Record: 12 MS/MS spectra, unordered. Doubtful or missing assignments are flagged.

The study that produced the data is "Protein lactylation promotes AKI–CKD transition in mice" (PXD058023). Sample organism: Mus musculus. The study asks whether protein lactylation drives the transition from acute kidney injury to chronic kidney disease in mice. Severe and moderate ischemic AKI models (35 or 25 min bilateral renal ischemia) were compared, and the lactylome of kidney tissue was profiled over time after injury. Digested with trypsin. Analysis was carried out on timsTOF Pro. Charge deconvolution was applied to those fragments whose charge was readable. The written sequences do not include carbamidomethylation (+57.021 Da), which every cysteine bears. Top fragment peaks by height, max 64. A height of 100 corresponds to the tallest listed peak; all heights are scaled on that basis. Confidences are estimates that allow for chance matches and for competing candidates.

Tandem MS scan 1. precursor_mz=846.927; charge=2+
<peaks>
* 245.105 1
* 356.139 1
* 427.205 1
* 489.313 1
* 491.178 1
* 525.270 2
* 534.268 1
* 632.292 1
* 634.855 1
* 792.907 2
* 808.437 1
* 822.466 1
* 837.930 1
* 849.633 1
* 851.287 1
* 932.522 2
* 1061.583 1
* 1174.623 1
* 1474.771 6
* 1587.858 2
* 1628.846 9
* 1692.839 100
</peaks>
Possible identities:
  M(+15.99)AHYLEK(+86.04)ALLDMR [toss-up, 40%]
Observed mass: 1691.839 Da
Peak assignments: 534.268: y4, 932.522: y7 +K(+86.04)AL, 1474.771: y11, 356.139: b3 +M(+15.99)AH, 632.292: b5 +YL, 837.930: precursor-H2O++, 1692.839: precursor

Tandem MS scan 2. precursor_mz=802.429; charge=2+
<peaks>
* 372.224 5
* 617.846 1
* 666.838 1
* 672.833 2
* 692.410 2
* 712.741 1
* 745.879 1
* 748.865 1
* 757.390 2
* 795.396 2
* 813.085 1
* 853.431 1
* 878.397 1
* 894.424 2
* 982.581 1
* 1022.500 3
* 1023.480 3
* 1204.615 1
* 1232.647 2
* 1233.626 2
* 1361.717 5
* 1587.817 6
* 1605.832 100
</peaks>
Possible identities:
  IEEHNAK(+72.02)QPLPQK [long shot, 35%]
Observed mass: 1602.843 Da
Peak assignments: 372.224: y3 +PQK, 1361.717: y11, 745.879: y12++ +E, 894.424: b7, 1022.500: b8 +Q, 1232.647: b10 +PL

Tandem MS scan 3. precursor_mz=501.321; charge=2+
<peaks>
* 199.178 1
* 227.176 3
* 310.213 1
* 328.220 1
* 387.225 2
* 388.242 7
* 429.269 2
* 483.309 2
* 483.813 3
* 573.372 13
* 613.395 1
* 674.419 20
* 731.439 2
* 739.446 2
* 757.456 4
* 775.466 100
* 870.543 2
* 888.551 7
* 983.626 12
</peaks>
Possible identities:
  LITTALK(+86.04)R [very likely, 90%]
Elemental formula: C45H84N12O13
Observed mass: 1000.627 Da
Peak assignments: 573.372: y4, 674.419: y5 +T, 775.466: y6 +T, 388.242: y6++, 888.551: y7 +I, 227.176: b2 +LI, 328.220: b3 +T, 429.269: b4 +T, 613.395: b6 +AL, 757.456: y6-H2O, 870.543: y7-H2O, 310.213: b3-H2O, 199.178: a2, 387.225: int ITTA

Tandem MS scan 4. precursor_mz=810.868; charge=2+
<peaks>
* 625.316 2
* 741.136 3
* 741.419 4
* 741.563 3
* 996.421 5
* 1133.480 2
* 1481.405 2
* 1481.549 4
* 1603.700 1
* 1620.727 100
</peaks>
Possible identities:
  ICK(+86.04)HPESNFCSR [toss-up, 40%]
Observed mass: 1619.721 Da
Peak assignments: 996.421: y8, 1133.480: y9 +H, 625.316: b4, 1620.727: precursor

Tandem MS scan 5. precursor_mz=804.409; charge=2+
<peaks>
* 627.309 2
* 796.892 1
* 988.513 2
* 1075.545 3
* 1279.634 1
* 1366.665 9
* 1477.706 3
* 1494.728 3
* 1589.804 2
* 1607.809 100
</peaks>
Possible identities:
  IQSGFSFK(+86.04)EHVDK [very likely, 85%]
Elemental formula: C73H110N18O23
Observed mass: 1606.803 Da
Peak assignments: 627.309: y5, 988.513: y7 +FK(+86.04), 1075.545: y8 +S, 1279.634: y10 +GF, 1366.665: y11 +S, 1494.728: y12 +Q, 1477.706: y12-NH3, 1607.809: precursor

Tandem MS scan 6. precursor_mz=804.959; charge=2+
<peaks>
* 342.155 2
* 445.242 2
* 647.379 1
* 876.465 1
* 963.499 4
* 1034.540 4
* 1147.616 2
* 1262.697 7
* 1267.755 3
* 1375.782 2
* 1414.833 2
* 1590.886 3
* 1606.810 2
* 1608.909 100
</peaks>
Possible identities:
  HGFPVGK(+86.04)GLAIALDK [long shot, 20%]
  HGFPVGKGLAIALDK(+86.04) [long shot, 15%]
The fragments leave the site open.
Observed mass: 1607.903 Da
Peak assignments for the leading candidate: 1267.755: y12, 1414.833: y13 +F, 342.155: b3 +HGF, 1608.909: precursor

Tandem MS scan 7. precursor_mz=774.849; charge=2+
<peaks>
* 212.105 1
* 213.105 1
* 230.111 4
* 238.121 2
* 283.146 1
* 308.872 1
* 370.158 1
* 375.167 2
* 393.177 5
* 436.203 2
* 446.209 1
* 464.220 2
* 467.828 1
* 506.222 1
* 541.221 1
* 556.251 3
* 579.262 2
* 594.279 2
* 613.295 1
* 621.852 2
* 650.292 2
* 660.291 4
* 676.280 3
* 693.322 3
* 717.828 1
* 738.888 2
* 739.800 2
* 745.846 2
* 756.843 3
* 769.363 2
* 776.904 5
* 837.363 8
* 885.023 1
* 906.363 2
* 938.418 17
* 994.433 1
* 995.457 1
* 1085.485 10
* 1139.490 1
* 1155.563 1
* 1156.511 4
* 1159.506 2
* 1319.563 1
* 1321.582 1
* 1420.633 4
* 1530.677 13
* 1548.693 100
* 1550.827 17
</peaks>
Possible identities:
  GATYAFTGSHYW(+31.99)R [very likely, 85%]
Elemental formula: C71H93N19O21
Observed mass: 1547.683 Da
Peak assignments: 556.251: y3 +YW(+31.99)R, 693.322: y4 +H, 837.363: y6 +GS, 938.418: y7 +T, 1085.485: y8 +F, 1319.563: y10 +YA, 660.291: y10++, 1420.633: y11 +T, 230.111: b3 +GAT, 393.177: b4 +Y, 464.220: b5 +A, 769.363: b8 +FTG, 1156.511: b11 +SHY, 676.280: y4-NH3, 1139.490: y9-NH3, 212.105: b3-H2O, 375.167: b4-H2O, 446.209: b5-H2O, 1548.693: precursor

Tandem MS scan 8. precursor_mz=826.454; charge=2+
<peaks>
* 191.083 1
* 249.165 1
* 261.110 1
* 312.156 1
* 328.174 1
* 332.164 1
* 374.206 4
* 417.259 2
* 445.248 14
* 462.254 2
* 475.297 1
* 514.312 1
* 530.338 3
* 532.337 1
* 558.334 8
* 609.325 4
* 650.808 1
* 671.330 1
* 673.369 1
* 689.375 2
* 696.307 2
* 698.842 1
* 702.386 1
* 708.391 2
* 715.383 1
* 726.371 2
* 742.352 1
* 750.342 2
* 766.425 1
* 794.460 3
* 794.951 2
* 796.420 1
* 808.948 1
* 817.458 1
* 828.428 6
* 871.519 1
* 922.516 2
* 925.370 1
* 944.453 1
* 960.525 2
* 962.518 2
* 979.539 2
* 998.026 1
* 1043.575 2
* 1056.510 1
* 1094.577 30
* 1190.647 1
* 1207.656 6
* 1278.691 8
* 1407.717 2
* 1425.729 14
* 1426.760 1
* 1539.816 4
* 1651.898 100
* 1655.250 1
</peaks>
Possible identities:
  ILM(+15.99)AIN(+0.98)GK(+86.04)VFDVTK [very likely, 90%]
Elemental formula: C75H126N16O23S
Observed mass: 1650.893 Da
Peak assignments: 462.254: y4, 609.325: y5 +F, 708.391: y6 +V, 922.516: y7 +K(+86.04), 979.539: y8 +G, 1094.577: y9 +N(+0.98), 1207.656: y10 +I, 1278.691: y11 +A, 1425.729: y12 +M(+15.99), 374.206: b3 +ILM(+15.99), 445.248: b4 +A, 558.334: b5 +I, 1043.575: b9, 1190.647: b10 +F, 962.518: y8-NH3, 1407.717: y12-H2O, 530.338: a5, 1651.898: precursor, 332.164: int LM(+15.99)A

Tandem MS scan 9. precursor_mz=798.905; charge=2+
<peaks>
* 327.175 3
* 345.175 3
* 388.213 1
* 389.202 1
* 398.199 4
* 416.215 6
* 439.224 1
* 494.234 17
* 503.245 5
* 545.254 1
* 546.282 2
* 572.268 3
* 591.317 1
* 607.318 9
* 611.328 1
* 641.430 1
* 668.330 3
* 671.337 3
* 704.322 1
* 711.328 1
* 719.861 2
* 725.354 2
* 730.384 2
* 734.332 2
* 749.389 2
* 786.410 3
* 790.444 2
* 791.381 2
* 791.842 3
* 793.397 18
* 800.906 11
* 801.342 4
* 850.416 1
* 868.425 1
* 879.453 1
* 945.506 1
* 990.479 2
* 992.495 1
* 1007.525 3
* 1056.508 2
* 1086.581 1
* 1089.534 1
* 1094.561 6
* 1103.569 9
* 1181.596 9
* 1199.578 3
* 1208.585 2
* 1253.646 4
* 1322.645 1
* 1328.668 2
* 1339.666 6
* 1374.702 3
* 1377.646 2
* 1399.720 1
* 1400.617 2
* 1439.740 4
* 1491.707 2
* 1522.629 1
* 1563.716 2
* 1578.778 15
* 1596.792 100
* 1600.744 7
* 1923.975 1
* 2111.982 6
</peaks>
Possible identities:
  SAVSASSK(+86.04)WLDGFR [very likely, 90%]
Elemental formula: C71H109N19O23
Observed mass: 1595.795 Da
Peak assignments: 494.234: y4, 607.318: y5 +L, 793.397: y6 +W, 1007.525: y7 +K(+86.04), 1094.561: y8 +S, 1181.596: y9 +S, 1339.666: y11 +SA, 719.861: y12++ +V, 345.175: b4, 416.215: b5 +A, 503.245: b6 +S, 990.479: b9 +SK(+86.04)W, 1103.569: b10 +L, 1322.645: y11-NH3, 398.199: b5-H2O, 572.268: b7-H2O, 786.410: b8-H2O, 1596.792: precursor, 389.202: int SSK(+86.04)

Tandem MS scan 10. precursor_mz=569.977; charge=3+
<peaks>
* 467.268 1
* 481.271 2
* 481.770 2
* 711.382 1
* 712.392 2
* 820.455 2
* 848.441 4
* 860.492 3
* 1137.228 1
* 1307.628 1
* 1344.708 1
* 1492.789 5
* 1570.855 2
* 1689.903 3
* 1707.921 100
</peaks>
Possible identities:
  HFELK(+56.03)HLSSGDLLR [long shot, 35%]
Observed mass: 1706.909 Da
Peak assignments: 860.492: y8, 712.392: y12++, 1570.855: y13 +F, 711.382: b5, 848.441: b6 +H, 481.271: b7++ +L, 1307.628: b11, 1707.921: precursor, 481.770: b7++ isotope

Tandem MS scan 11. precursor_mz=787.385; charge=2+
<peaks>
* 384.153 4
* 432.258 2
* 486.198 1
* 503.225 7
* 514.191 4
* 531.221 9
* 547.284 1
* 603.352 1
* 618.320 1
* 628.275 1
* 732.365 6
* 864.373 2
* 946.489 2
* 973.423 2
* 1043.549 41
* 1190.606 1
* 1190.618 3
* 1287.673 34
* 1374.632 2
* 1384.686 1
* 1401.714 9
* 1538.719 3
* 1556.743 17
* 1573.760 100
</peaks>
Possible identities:
  GDNPFPK(+86.04)NADGTVR [very likely, 90%]
Elemental formula: C67H104N20O24
Observed mass: 1572.755 Da
Peak assignments: 432.258: y4, 547.284: y5 +D, 618.320: y6 +A, 732.365: y7 +N, 946.489: y8 +K(+86.04), 1043.549: y9 +P, 1190.618: y10 +F, 1287.673: y11 +P, 1401.714: y12 +N, 384.153: b4, 531.221: b5 +F, 628.275: b6 +P, 1384.686: y12-NH3, 514.191: b5-NH3, 503.225: a5, 1573.760: precursor

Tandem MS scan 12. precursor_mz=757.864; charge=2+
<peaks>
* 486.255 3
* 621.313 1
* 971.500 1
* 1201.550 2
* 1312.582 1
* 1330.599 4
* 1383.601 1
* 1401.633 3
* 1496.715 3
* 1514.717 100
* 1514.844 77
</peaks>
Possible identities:
  LAEDDK(+86.04)DGVMAHK [long shot, 30%]
Observed mass: 1513.713 Da
Peak assignments: 486.255: y4, 971.500: y8, 1201.550: y10 +DD, 1330.599: y11 +E, 1401.633: y12 +A, 1312.582: y11-H2O, 1514.717: precursor